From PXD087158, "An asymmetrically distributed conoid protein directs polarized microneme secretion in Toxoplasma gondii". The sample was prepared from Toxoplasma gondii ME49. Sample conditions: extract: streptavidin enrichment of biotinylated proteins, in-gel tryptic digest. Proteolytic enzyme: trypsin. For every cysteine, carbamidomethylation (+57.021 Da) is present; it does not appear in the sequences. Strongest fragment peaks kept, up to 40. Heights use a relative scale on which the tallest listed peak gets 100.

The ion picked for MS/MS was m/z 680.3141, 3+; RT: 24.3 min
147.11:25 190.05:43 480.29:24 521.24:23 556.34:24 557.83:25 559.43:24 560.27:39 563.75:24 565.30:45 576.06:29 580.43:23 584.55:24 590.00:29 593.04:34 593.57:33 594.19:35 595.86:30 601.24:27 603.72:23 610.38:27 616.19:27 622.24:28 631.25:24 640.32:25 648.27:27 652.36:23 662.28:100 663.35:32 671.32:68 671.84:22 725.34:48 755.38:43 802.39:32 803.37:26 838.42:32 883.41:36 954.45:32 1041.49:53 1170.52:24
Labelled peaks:
  1041.49 y_9
  725.34 b_6
  565.30 b_5
  883.41 y_7
  954.45 y_8
  838.42 b_7
  640.32 y_5
  480.29 y_4
  521.24 y_9^2
Candidate sequences:
- HLSQVCLCSAQDCPVHK (prob. 99%)
Formula: C83H135N27O27S3
Calculated mass: 2037.9183 Da
Share of listed intensity explained: 24%
From protein: Uncharacterized protein (TGME49_244690, S8GPU2)
Location: 550-566
Species: Toxoplasma gondii
Stretches of unproven order: H1-V5, Q11-D12, P14-K17